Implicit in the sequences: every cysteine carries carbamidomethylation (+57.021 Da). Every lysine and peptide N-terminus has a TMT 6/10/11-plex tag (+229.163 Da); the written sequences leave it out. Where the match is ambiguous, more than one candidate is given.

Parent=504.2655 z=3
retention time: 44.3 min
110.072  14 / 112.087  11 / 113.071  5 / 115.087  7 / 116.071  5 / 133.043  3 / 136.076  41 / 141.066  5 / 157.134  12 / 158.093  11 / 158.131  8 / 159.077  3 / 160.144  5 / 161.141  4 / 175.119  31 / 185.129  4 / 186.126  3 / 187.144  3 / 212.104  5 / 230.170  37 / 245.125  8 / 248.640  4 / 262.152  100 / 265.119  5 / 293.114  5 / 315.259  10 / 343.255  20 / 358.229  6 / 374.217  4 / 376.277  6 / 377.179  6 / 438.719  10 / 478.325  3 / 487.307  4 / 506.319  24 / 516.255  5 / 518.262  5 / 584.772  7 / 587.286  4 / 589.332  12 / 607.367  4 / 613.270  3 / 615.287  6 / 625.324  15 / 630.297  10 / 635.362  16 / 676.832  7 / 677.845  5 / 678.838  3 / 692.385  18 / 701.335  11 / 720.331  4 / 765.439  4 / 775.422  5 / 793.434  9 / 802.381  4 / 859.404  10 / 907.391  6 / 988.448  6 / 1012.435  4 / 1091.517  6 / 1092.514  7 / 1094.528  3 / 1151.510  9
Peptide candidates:
#1 IYEGTANRDSR (confidence 0.99)
Mods: only the fixed ones
Precursor error: +0.5 ppm
Cleavages seen: 8 of 10
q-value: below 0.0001
Protein match: Asparagine--tRNA ligase, cytoplasmic (AsnRS, Q9V434)
Location: 127-137
Species: Drosophila melanogaster
Precursor neutral mass: 1509.775 Da
Residues the ladder does not order: A6-R8
Labelled peaks:
ion	m/z
imm. R-NH3	112.087
imm. Y	136.076
int(GT-H2O)	141.066
y1-NH3+	158.093
int(GT)	159.077
y1+	175.119
tag ion	230.170
y2-NH3+	245.125
y2+	262.152
int(YE-CO)	265.119
int(YE)	293.114
a1+	315.259
b1+	343.255
y3+	377.179
y8++	438.719
a2+	478.325
b2+	506.319
y4-NH3+	516.255
y10++	584.772
a3+	607.367
b9++	625.324
y5-NH3+	630.297
b3+	635.362
b4+	692.385
y6-NH3+	701.335
a5+	765.439
b5-H2O+	775.422
b5+	793.434
y7-NH3+	802.381
y8-NH3+	859.404
y9-NH3+	988.448
y10-NH3+	1151.510

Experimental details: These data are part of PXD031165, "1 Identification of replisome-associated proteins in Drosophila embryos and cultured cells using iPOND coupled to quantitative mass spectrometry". Sample: Drosophila melanogaster. Experimental condition: extract: iPOND streptavidin pull-down of EdU-labelled nascent chromatin; multiplexed conditions: EdU pulse and thymidine chase replicates. The protease here was trypsin. The data were collected using HCD fragmentation.